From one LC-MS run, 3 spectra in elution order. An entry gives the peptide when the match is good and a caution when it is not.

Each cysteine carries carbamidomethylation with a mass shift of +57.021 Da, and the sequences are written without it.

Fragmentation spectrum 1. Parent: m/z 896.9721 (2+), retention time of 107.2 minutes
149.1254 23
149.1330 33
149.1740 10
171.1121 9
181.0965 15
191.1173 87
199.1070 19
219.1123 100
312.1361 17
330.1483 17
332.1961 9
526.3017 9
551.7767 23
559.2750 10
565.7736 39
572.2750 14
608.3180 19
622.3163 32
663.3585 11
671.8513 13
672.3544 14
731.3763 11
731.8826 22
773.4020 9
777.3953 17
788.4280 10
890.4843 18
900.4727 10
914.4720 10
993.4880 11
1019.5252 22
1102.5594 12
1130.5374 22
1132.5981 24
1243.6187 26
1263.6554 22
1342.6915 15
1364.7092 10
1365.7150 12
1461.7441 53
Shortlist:
#1 AFLPTMLEINHGHIVT: 99%
Ion assignments: b2 at 219.1123; a2 at 191.1173; b13 at 1461.7441; y10 at 1132.5981; y11 at 1263.6554; y9 at 1019.5252; PT internal at 199.1070; y8 at 890.4843; PTM internal at 330.1483; PTM-H2O internal at 312.1361; y7 at 777.3953; PT-H2O internal at 181.0965; PTMLE internal at 572.2750; y12 iso1 at 1365.7150; y6 at 663.3585; b13++ at 731.3763; y12 at 1364.7092; y5 at 526.3017; b3 at 332.1961; PT-CO internal at 171.1121

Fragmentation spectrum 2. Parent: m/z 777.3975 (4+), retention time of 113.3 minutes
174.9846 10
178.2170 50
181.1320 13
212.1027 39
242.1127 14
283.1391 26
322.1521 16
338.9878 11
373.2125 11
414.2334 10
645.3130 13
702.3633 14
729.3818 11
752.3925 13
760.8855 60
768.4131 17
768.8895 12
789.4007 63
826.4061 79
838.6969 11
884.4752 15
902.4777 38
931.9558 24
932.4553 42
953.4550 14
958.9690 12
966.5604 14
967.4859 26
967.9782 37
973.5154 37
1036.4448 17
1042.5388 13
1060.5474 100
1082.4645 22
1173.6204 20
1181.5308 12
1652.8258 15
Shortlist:
#1 KVADALTNAVAHVDDMPNALSALSD[Dehydrated]LHAHK: 35%
Ion assignments: y10 at 1060.5474; b16++ at 826.4061; y7 at 789.4007; b15++ at 760.8855; b18++ iso1 at 932.4553; PN internal at 212.1027; y8 at 902.4777; y9 at 973.5154; b19++ at 967.4859; PNA internal at 283.1391; b18++ at 931.9558; y11 at 1173.6204; b9 at 884.4752; y6 at 702.3633; b19+++ at 645.3130; y10-H2O at 1042.5388; b19-NH3++ at 958.9690; b4 at 414.2334

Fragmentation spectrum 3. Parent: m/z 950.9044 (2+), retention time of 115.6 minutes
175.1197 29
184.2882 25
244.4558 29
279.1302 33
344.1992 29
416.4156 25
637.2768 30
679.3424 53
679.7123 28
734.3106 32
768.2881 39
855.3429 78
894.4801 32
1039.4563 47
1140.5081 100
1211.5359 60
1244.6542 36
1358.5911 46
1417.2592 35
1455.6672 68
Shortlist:
#1 AGSDDPFATALSMSEMDR: 90%
Ion assignments: y10 at 1140.5081; y7 at 855.3429; y13 at 1455.6672; y11 at 1211.5359; y9 at 1039.4563; y12 at 1358.5911; y6 at 768.2881; y1 at 175.1197

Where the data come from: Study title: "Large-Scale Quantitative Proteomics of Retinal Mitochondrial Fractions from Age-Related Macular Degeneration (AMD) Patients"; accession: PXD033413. The sample was obtained from Homo sapiens. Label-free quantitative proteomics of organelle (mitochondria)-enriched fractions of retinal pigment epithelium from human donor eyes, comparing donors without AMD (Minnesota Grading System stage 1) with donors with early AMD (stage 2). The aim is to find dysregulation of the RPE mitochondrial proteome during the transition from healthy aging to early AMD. The sample: material: retinal pigment epithelium, organelle-enriched fraction; clinical group: early AMD (Minnesota Grading System stage 2). Protease used: trypsin. Recorded on Orbitrap Fusion Lumos.